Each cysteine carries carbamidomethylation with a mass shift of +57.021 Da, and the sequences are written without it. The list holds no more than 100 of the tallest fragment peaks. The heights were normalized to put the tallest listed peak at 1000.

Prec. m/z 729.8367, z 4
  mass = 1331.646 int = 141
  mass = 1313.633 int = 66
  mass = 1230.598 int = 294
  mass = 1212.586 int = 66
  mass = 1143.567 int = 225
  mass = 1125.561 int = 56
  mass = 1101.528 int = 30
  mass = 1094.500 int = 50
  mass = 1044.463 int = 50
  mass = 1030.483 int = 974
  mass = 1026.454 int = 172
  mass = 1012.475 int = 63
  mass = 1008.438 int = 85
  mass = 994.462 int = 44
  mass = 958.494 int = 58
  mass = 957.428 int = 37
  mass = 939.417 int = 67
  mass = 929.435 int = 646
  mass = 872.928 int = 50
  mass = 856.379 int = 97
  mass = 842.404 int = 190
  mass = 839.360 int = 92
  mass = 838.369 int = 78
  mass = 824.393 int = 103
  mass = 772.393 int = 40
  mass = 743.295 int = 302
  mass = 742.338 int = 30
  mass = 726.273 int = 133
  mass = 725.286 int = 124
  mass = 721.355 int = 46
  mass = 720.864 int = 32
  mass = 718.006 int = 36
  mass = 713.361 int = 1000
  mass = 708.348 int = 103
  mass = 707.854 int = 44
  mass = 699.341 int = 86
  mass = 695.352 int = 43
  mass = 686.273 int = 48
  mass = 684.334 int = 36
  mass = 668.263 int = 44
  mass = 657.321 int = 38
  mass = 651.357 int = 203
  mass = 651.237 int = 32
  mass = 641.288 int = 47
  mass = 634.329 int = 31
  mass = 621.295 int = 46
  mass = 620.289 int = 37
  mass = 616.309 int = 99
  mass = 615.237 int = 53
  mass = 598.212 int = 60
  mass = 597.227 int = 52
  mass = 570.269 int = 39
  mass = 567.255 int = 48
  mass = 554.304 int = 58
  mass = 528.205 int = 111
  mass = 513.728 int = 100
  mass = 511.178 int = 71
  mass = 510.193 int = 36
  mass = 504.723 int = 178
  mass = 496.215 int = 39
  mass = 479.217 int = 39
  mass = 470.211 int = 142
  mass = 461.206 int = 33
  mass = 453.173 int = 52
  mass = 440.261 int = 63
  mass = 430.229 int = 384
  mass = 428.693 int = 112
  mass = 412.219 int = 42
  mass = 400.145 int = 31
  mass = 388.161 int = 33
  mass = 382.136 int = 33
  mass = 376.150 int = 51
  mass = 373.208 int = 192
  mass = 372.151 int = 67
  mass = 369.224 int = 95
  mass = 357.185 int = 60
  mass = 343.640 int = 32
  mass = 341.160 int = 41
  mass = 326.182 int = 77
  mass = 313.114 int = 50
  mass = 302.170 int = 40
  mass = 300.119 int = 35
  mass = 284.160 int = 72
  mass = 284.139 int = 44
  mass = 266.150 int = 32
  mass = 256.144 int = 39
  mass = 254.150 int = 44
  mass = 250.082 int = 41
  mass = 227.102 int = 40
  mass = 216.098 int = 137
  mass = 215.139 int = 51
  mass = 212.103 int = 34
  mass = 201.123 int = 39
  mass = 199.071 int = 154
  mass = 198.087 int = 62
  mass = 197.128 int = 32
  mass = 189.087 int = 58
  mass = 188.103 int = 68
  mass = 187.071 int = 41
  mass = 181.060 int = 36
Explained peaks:
369.224,y3
440.261,y4
554.304,y5
651.357,y6
326.182,y6++
1125.561,y10
872.928,y15++
1101.528,y18++
187.071,b2
634.329,y6-NH3
Plausible peptides: {"DANNNWFFYPNRHDVPYDPNAPPR": "probable"}
Modifications: none
Formula: C133H178N38O38
Monoisotopic mass: 2915.3164 Da
Taxon: Chaetomium thermophilum
Neutral mass: 2915.318 Da
Residues whose order the peaks leave open: D1-A2, N3-W6, F7-Y9, P10-D14, V15-D18, P22-R24

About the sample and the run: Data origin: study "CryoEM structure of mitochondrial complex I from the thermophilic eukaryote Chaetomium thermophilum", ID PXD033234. The sample was prepared from Thermochaetoides thermophila. Enzymatic digestion was performed using trypsin. MS instrument: Orbitrap Fusion Lumos | fragmentation: HCD.